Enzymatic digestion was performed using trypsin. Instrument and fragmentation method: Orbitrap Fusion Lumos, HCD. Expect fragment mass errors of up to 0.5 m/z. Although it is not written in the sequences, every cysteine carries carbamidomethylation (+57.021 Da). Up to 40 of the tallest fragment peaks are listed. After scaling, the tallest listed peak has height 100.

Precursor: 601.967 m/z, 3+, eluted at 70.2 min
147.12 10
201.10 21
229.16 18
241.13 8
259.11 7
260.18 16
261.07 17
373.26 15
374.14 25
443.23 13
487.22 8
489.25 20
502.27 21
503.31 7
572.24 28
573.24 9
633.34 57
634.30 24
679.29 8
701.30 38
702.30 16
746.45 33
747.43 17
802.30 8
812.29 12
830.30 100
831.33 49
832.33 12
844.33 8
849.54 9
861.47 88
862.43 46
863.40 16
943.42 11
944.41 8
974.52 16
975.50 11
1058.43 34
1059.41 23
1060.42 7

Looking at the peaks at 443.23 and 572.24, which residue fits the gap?
A gap of 129.01 fits glutamate (E), residue mass 129.04.

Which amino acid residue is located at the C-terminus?
Lysine (K).

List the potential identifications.
KGAGEEEEIDIMELLK - 0.90

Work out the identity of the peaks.
147.12 is y1 +K; 260.18 is y2 +L; 373.26 is y3 +L; 502.27 is y4 +E; 633.34 is y5 +M; 746.45 is y6 +I; 861.47 is y7 +D; 974.52 is y8 +I; 443.23 is b5; 572.24 is b6 +E; 701.30 is b7 +E; 830.30 is b8 +E; 943.42 is b9 +I; 1058.43 is b10 +D; 844.33 is y7-NH3; 812.29 is b8-H2O; 229.16 is a3; 802.30 is a8; 503.31 is y4 13C; 573.24 is b6 13C; 634.30 is y5 13C; 702.30 is b7 13C; 747.43 is y6 13C; 831.33 is b8 13C; 862.43 is y7 13C; 944.41 is b9 13C; 975.50 is y8 13C; 1059.41 is b10 13C